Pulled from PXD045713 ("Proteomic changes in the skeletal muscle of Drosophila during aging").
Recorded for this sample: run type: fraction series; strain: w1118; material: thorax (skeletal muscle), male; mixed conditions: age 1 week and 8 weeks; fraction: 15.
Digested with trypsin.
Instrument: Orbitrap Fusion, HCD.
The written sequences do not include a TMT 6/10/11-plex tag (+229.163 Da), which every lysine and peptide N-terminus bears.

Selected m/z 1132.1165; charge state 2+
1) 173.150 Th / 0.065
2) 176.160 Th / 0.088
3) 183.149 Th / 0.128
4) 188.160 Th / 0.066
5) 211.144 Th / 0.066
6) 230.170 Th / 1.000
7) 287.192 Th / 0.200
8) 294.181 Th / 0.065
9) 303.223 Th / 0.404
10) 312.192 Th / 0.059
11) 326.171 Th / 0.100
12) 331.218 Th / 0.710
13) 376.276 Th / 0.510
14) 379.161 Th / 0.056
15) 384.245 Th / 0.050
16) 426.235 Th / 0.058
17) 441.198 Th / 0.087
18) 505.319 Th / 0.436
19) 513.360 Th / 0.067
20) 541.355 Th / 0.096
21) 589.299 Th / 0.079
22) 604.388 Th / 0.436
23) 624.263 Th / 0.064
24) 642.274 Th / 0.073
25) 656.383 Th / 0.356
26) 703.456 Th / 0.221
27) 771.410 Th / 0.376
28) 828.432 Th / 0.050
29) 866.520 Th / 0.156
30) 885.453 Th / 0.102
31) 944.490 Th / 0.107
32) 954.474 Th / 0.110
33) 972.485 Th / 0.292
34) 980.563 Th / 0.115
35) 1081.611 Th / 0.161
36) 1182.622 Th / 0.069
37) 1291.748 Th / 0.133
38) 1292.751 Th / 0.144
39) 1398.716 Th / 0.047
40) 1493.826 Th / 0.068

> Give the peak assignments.
183.149 = PL-CO internal, 211.144 = PL internal, 230.170 = cleaved tag, 294.181 = PIT-H2O internal, 303.223 = a1, 312.192 = PIT internal, 326.171 = PLD internal, 331.218 = b1, 376.276 = y1, 379.161 = TNY internal, 426.235 = PITN internal, 441.198 = PLDD internal, 505.319 = y2, 513.360 = a3, 541.355 = b3, 589.299 = PITNY internal, 604.388 = y3, 656.383 = b4, 703.456 = y4, 771.410 = b5, 828.432 = b6, 866.520 = y5, 885.453 = b7, 944.490 = a8, 954.474 = b8-H2O, 972.485 = b8, 980.563 = y6, 1081.611 = y7, 1182.622 = b10, 1291.748 = y9, 1292.751 = y9 isotope

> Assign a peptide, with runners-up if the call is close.
1) TPLDDGGSPITNYVVEK (very high, 99%)

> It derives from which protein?
Bent, isoform F (bt, D1YSG0), residues 6973 to 6989.

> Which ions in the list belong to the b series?
b1, b3, b4, b5, b6, b7, b8 and b10.